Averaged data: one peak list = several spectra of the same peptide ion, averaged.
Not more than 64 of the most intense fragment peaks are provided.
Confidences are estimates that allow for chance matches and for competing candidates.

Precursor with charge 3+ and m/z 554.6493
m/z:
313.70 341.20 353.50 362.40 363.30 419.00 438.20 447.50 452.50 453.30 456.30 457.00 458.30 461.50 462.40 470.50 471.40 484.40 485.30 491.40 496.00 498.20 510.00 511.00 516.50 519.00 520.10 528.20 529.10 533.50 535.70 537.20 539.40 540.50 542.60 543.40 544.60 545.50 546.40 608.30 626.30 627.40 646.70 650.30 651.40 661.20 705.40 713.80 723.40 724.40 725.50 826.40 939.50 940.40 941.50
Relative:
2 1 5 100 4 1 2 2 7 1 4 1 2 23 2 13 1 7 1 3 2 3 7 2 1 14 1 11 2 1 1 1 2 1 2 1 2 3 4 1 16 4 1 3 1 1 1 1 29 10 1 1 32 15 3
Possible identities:
  KGQGLTGPSLPPGTPVR (high, 99%)
PTMs: none
Chemical formula: C73H124N22O22
Monoisotopic mass: 1660.9261 Da
Share of listed intensity explained: 76%
Cleavages seen: 4 of 16
From protein: Peroxisomal bifunctional enzyme (Ehhadh, P07896)
Organism: Rattus norvegicus
Order not fixed by the main ion series: K1-L5, G7-L10, P12-R17
Annotated peaks:
ion	m/z
y6	626.30
y7 +P	723.40
y7²⁺	362.40
y11²⁺	539.40
b5	484.40
b10	939.50
b10²⁺	470.50
b11²⁺ +P	519.00
b10-H2O²⁺	461.50
b11-H2O²⁺	510.00
a5	456.30
b5 isotope	485.30
y6 isotope	627.40
y7 isotope	724.40
b10 isotope	940.40

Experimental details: The sample under study is from Rattus norvegicus. Dissociation method: CID. Fragment masses are of low resolution, good to about 0.5 m/z.